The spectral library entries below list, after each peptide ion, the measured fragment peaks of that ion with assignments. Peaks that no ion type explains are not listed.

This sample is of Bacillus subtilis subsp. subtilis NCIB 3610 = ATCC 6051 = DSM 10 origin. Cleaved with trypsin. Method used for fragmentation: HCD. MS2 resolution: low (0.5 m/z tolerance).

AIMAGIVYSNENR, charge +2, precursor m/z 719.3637
271.08	22	y2-H2O+
272.11	23	y2-NH3+
289.26	22	y2+
316.16	20	b3+
444.18	29	b5+
602.23	21	y5-NH3+
619.12	34	y5+
620.12	16	y5+ isotope
782.25	77	y6+
783.31	16	y6+ isotope
881.42	100	y7+
882.45	20	y7+ isotope
994.28	17	y8+
1051.40	52	y9+
1052.48	28	y9+ isotope
1122.69	49	y10+
Assignment confidence: confident

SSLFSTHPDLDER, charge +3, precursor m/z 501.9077
260.21	12	a3+
270.12	21	b3-H2O+
303.20	9	b6-H2O++
304.19	95	y2+
372.55	9	y6++
441.53	37	y7++
473.11	13	y12+++
532.20	19	y4+
533.22	7	y4+ isotope
535.21	15	y9++
609.09	72	y10++
647.28	10	y5+
744.29	100	y6+
745.33	44	y6+ isotope
881.26	8	y7+
Assignment confidence: confident